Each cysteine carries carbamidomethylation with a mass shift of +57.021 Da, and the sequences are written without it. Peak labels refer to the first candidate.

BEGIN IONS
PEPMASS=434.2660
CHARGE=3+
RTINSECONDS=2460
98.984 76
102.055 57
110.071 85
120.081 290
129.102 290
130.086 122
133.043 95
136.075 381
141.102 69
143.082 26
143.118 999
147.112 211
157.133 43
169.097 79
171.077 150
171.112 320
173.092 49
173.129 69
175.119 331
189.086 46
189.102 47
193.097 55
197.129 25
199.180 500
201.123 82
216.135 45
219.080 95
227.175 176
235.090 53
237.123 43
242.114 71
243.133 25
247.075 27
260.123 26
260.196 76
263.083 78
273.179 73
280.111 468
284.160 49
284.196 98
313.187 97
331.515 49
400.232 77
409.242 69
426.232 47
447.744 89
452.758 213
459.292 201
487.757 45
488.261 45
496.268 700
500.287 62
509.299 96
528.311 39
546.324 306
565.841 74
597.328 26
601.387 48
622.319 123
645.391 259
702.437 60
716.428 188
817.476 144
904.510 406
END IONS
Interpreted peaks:
y1 +K 147.11
y4 +PSK 459.29
y5 +S 546.32
y6 +V 645.39
y7 +A 716.43
y8 +T 817.48
y8(2+) 409.24
y9 +S 904.51
y9(2+) 452.76
y10(2+) +L 509.30
y11(2+) +L 565.84
b2 +GL 171.11
b3 +L 284.20
y1-18 129.10
y1-17 130.09
y5-18 528.31
y8-18(2+) 400.23
a2 143.12
int. ST-18 171.08
int. TA 173.09
int. LS-28 173.13
int. ST 189.09
int. LL-28 199.18
int. LS 201.12
int. SK 216.14
int. LL 227.18
int. STA-18 242.11
int. STA 260.12
int. VSP 284.16
int. PSK 313.19
Possible peptides:
1. GLLLSTAVSPSKK | very strong
PTMs: none
Calculated mass: 1299.7762 Da
Matched intensity: 58%
Cleavages seen: 9 of 12
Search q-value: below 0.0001
Protein: Chitinase (A0A7M7QHC3)
Location: 1139-1151
Neutral mass: 1299.776 Da

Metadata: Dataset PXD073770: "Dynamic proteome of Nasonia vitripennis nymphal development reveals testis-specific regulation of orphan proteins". The specimen is from Nasonia vitripennis. Peptides were generated by digestion with trypsin. Acquisition was done on Q Exactive HF.